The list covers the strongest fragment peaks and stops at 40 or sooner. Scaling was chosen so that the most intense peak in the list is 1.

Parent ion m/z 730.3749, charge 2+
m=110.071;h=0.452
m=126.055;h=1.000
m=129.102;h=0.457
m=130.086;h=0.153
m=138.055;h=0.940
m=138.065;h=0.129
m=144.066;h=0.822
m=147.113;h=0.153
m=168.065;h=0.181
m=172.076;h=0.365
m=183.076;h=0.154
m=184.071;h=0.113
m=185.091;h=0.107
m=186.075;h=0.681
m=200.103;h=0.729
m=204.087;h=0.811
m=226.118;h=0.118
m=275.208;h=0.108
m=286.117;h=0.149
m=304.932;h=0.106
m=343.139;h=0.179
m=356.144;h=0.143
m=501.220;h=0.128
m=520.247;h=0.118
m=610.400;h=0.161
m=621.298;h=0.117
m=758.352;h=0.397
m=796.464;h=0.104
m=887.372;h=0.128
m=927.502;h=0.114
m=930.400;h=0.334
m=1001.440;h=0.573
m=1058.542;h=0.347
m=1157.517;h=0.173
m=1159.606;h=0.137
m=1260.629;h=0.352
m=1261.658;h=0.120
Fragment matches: b2 200.10, y1-H2O 129.10, imm(H) 110.07, y11 1260.63, y9 1058.54, y5 610.40, b2-NH3 183.08, y1 147.11, y1-NH3 130.09, y10 1159.61, y8 927.50, y2 275.21, y7 796.46
Peptide: AQTTMMADHVVKK
Certainty: 0.99
Modifications: none
Elemental formula: C61H106N18O19S2
Precursor mass error: +2.0 ppm
Bond coverage: 8 of 12
Neutral mass: 1458.735 Da
Order taken from the database: A1-Q2, A7-D8, H9-V11

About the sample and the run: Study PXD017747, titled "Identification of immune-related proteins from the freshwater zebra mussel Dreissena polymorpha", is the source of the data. The sample comes from Dreissena polymorpha. Digestion protease: trypsin. For these measurements the instrument was Q Exactive HF.